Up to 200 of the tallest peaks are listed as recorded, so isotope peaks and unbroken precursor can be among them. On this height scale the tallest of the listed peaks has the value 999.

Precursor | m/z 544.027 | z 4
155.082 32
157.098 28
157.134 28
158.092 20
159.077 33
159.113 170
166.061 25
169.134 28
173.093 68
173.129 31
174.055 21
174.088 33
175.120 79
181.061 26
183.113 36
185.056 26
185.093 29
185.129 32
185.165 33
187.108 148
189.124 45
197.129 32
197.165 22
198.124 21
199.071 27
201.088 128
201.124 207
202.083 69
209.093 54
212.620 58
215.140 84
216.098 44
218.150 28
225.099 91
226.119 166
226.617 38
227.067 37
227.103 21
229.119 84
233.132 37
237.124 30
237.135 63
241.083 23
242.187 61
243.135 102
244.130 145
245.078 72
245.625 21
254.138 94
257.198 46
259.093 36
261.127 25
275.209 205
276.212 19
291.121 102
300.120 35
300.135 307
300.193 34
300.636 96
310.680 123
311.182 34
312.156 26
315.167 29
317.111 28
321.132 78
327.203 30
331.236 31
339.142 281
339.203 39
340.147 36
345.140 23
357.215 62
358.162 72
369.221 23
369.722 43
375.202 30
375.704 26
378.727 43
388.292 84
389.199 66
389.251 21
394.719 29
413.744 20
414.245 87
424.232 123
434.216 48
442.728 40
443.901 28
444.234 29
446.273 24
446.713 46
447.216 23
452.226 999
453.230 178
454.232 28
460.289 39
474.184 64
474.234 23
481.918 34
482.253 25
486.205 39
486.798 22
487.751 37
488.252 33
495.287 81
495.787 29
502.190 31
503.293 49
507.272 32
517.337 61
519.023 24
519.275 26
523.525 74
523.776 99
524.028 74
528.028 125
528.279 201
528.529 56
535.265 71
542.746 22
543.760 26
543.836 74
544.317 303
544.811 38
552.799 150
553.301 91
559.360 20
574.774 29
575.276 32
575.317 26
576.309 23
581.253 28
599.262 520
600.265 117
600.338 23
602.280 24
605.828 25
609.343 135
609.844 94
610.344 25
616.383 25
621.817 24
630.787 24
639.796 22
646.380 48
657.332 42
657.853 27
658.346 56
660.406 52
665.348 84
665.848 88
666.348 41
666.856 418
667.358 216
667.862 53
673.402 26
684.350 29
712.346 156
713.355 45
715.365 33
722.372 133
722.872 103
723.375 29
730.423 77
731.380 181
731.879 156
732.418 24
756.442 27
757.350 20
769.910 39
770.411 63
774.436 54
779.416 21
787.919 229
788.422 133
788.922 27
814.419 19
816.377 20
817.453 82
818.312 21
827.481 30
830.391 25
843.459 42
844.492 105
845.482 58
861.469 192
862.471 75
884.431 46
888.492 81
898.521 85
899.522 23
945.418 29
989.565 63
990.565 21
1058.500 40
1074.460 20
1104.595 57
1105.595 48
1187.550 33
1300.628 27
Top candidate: HSNLM[Oxidation]LEDLDKSQEEIKK, probability 99%
PTMs: oxidation on M5 | Calculated monoisotopic mass: 2172.0732 Da | Explained intensity: 60% | Bond coverage: 15 of 17 | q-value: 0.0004 | Source protein: Protein 4.1 (EPB41, P11171) | Protein positions: 663-680 | Species: Homo sapiens | Precursor neutral mass: 2172.079 Da | Stretches of unproven order: H1-S2
Assigned peaks: 275.21 [y2], 388.29 [y3], 517.34 [y4], 646.38 [y5], 774.44 [y6], 861.47 [y7], 989.57 [y8], 495.29 [y8++], 1104.60 [y9], 552.80 [y9++], 609.34 [y10++], 666.86 [y11++], 731.38 [y12++], 787.92 [y13++], 225.10 [b2], 339.14 [b3], 452.23 [b4], 226.62 [b4++], 599.26 [b5], 300.14 [b5++], 712.35 [b6], 257.20 [y2-H2O], 843.46 [y7-H2O], 600.34 [y10-H2O++], 657.85 [y11-H2O++], 658.35 [y11-NH3++], 722.37 [y12-H2O++], 321.13 [b3-H2O], 434.22 [b4-H2O], 535.27 [b5-CH4SO], 581.25 [b5-H2O], 424.23 [a4], 684.35 [a6], 528.03 [precursor-CH4SO++++], 174.09 [int. SN-CO], 201.12 [int. DL-CO], 202.08 [int. SN], 215.14 [int. LE-CO], 216.10 [int. SQ], 227.07 [int. ED-H2O], 229.12 [int. DL], 233.13 [int. LM[Oxidation]-CO], 241.08 [int. EE-H2O], 242.19 [int. IK], 243.14 [int. LE], 244.13 [int. DK], 245.08 [int. ED], 259.09 [int. EE], 261.13 [int. LM[Oxidation]], 315.17 [int. SNL], 345.14 [int. SQE], 357.22 [int. LDK], 358.16 [int. LED], 474.18 [int. SQEE], 488.25 [int. NLM[Oxidation]L], 276.21 [y2 isotope], 300.64 [b5++ isotope], 340.15 [b3 isotope], 453.23 [b4 isotope], 454.23 [b4 2nd isotope], 495.79 [y8++ isotope], 528.28 [precursor-CH4SO++++ isotope], 528.53 [precursor-CH4SO++++ 2nd isotope], 553.30 [y9++ isotope], 600.27 [b5 isotope], 609.84 [y10++ isotope], 610.34 [y10++ 2nd isotope], 667.36 [y11++ isotope], 667.86 [y11++ 2nd isotope], 713.36 [b6 isotope], 722.87 [y12-H2O++ isotope], 723.38 [y12-H2O++ 2nd isotope], 731.88 [y12++ isotope], 788.42 [y13++ isotope], 788.92 [y13++ 2nd isotope], 862.47 [y7 isotope], 990.57 [y8 isotope], 1105.60 [y9 isotope]

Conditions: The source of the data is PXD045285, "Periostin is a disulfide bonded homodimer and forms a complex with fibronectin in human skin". Origin (species): Homo sapiens. Sample conditions: material: pulmonary fibroblasts; fraction: gel band 7; extract: silver-stained gel band, in-gel tryptic digest. Proteins were proteolysed with trypsin. Acquisition details: instrument Orbitrap Eclipse, fragmentation HCD.